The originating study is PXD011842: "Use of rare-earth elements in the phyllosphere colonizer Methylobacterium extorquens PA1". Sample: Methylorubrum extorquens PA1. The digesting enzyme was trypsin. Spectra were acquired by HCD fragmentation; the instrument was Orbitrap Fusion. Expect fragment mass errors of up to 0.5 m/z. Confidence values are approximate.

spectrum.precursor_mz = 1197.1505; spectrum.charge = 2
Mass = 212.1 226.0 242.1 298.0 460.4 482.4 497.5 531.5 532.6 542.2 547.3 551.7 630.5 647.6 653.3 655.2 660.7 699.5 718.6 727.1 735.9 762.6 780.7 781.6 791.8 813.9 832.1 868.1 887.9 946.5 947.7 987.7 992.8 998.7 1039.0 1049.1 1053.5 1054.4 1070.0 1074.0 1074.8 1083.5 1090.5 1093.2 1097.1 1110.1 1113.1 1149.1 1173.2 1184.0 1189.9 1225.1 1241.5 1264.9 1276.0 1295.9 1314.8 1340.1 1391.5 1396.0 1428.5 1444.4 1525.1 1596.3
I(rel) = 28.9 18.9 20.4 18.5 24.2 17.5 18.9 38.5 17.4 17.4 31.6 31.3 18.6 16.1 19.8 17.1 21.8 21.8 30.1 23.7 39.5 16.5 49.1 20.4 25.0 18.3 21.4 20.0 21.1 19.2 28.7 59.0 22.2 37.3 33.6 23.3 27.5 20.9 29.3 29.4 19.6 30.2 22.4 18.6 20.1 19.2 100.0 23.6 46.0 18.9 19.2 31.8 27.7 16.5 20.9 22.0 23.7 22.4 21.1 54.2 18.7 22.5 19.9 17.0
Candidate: LDPNATSVAEPVVIVEVLSPSTR
ID confidence: 0.90
Modified residues: none
Molecular formula: C105H177N27O36
Precursor error: +0.6 ppm
Share of listed intensity explained: 22%
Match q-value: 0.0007
Protein's organism: Methylorubrum extorquens
Peak assignments:
| m/z | ion |
|---|---|
| 460.4 | y4+ |
| 547.3 | y5+ +S |
| 660.7 | y6+ +L |
| 987.7 | y9+ +VEV |
| 1396.0 | y13+ |
| 1525.1 | y14+ +E |
| 1596.3 | y15+ +A |
| 1083.5 | y21++ |
| 699.5 | b7+ |
| 998.7 | b10+ +VAE |
| 780.7 | b8-H2O+ |